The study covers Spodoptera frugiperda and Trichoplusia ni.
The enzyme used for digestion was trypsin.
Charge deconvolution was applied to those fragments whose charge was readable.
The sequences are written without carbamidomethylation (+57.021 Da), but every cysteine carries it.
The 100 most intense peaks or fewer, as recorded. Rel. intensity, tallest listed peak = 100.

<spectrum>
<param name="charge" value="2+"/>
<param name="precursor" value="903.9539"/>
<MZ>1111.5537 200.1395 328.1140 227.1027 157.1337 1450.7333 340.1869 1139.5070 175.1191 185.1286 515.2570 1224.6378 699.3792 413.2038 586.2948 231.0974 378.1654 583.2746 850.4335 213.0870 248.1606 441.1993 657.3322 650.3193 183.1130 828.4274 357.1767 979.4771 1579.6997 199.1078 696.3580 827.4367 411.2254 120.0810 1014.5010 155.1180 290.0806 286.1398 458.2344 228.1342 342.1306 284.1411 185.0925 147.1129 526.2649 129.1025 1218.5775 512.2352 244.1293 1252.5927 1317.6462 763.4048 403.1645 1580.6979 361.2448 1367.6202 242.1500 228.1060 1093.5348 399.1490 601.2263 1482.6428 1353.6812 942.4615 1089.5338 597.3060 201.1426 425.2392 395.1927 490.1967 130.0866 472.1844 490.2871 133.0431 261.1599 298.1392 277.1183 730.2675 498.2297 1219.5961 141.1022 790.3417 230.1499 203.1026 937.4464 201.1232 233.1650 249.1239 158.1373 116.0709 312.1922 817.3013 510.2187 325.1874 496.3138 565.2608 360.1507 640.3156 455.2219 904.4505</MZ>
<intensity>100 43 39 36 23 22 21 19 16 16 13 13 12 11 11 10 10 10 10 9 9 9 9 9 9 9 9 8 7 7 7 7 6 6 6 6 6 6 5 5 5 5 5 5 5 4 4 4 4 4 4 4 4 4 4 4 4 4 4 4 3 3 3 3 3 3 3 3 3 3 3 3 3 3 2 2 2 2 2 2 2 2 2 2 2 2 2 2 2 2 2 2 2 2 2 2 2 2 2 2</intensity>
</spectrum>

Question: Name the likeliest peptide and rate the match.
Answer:
  ALGDPELPWELAGPADR: secure, 99%

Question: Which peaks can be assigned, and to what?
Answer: 175.1191: y1; 458.2344: y4; 515.2570: y5; 586.2948: y6; 699.3792: y7; 828.4274: y8; 1014.5010: y9; 1111.5537: y10; 1224.6378: y11; 1353.6812: y12; 1450.7333: y13; 185.1286: b2; 242.1500: b3; 357.1767: b4; 583.2746: b6; 696.3580: b7; 498.2297: y5-NH3; 1093.5348: y10-H2O; 565.2608: b6-H2O; 157.1337: a2; 286.1398: int(LGD); 340.1869: int(PEL); 342.1306: int(DPE); 399.1490: int(GDPE); 526.2649: int(ELPW); 597.3060: int(PWELA); 158.1373: a2 13C

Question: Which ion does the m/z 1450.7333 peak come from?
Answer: The peak at m/z 1450.7333 belongs to y13, i.e. the last 13 residues (PELPWELAGPADR), charge 1+.